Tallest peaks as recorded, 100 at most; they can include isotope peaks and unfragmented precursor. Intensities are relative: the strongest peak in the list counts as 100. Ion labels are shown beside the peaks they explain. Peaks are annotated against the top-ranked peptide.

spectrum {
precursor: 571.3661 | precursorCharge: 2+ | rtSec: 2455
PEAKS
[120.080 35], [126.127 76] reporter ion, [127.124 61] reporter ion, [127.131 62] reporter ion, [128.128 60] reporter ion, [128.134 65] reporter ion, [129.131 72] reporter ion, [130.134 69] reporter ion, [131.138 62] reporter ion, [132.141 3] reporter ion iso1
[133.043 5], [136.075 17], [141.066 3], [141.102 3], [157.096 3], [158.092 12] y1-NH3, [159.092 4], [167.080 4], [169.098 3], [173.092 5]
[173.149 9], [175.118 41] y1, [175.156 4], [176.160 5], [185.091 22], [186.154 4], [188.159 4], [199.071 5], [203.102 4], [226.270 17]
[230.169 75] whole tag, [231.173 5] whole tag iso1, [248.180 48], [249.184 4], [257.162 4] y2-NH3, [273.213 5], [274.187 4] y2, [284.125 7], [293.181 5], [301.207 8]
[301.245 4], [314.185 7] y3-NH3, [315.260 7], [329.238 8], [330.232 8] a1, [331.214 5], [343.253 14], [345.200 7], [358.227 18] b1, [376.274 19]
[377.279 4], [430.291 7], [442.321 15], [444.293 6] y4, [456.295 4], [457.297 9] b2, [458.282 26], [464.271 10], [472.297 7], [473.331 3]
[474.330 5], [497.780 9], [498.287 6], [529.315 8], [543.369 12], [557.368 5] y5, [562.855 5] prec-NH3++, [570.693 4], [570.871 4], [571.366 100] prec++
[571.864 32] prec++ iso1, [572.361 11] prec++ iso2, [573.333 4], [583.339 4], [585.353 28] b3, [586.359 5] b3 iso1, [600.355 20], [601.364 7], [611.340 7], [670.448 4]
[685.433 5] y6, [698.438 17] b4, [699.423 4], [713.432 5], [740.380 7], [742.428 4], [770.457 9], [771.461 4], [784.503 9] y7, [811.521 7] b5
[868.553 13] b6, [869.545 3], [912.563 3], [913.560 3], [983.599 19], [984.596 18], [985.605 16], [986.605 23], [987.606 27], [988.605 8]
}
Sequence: (tmt)-QVQLLGVR (confidence 99%)
Modified residues: a TMT 6/10/11-plex tag on the N-terminus
Theoretical neutral mass: 1140.7182 Da
Explained intensity: 61%
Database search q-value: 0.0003
Protein: Single-strand selective monofunctional uracil DNA glycosylase (SMUG1, Q53HV7)
Precursor neutral mass: 1140.718 Da

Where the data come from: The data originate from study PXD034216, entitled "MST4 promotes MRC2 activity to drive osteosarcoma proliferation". Species of origin: Homo sapiens. Proteolysis was carried out with trypsin. Instrument used: Orbitrap Fusion. Fragmentation used: HCD.